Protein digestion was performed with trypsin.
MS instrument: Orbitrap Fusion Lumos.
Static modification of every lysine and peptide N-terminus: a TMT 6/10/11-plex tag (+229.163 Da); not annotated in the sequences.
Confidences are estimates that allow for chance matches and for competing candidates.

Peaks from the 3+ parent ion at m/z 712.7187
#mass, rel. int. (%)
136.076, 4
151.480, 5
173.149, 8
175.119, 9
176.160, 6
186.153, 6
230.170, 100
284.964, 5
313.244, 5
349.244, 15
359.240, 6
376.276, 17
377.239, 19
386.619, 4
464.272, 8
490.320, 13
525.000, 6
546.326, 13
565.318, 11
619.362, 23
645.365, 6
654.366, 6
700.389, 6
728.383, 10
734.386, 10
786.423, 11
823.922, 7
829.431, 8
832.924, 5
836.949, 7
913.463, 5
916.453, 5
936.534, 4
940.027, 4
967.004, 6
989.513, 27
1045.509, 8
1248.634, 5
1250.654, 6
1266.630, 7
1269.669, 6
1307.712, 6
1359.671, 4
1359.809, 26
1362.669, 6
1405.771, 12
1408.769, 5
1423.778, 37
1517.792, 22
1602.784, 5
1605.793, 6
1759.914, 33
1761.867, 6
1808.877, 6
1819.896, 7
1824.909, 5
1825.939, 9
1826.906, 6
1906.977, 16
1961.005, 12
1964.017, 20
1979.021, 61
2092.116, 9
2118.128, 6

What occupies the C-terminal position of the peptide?
The residue is lysine (K).

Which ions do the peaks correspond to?
376.28 y1, 490.32 y2, 619.36 y3, 734.39 y4, 546.33 y5++, 1307.71 y7, 654.37 y7++, 1408.77 y8, 786.42 y9++, 836.95 y10++, 1759.91 y11, 377.24 b1, 464.27 b2, 565.32 b3, 728.38 b4, 829.43 b5, 916.45 b6, 1045.51 b7, 1517.79 b9, 823.92 b10++, 645.37 y7-H2O++, 349.24 a1, 700.39 a4, 136.08 imm(Y), 230.17 whole tag

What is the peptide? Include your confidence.
#1 FSTYTSEKDENK (confidence 0.99)